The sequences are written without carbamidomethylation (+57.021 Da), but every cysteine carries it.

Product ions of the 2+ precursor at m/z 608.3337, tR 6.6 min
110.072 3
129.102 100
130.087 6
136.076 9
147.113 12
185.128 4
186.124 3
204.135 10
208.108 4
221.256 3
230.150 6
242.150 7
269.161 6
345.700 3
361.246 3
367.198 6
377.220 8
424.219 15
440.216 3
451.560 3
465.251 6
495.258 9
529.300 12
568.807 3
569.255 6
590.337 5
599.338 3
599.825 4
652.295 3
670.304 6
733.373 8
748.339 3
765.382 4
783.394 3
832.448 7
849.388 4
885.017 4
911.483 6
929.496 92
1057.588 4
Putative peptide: GTKPVNEETLK
Estimated probability: 0.99
Could also be: nothing close
Calculated monoisotopic mass: 1214.6507 Da; Precursor mass error: +1.8 ppm; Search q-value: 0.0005; Protein match: Tryptophan--tRNA ligase, cytoplasmic (WRS1, Q12109); Protein positions: 55-65; Specificity: one end was not made by the enzyme; Residues whose order the peaks leave open: G1-T2, N6-E8, T9-L10
Assigned peaks:
110.072 3 n/a
129.102 100 y1-H2O
130.087 6 y1-NH3
136.076 9 n/a
147.113 12 y1
185.128 4 n/a
186.124 3 n/a
204.135 10 n/a
208.108 4 n/a
221.256 3 n/a
230.150 6 internal TK
242.150 7 b5(2+)
269.161 6 b3-H2O
345.700 3 n/a
361.246 3 y3
367.198 6 b4-NH3
377.220 8 n/a
424.219 15 n/a
440.216 3 internal PVNE
451.560 3 n/a
465.251 6 y8(2+)
495.258 9 n/a
529.300 12 y9(2+)
568.807 3 n/a
569.255 6 internal PVNEE
590.337 5 n/a
599.338 3 n/a
599.825 4 precursor-NH3(2+)
652.295 3 n/a
670.304 6 internal PVNEET
733.373 8 y6
748.339 3 n/a
765.382 4 n/a
783.394 3 n/a
832.448 7 y7
849.388 4 n/a
885.017 4 n/a
911.483 6 y8-H2O
929.496 92 y8
1057.588 4 y9

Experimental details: Sampled organism(s): Saccharomyces cerevisiae. Cleaved with trypsin. The instrument in this experiment was Q Exactive HF; ions were fragmented by HCD.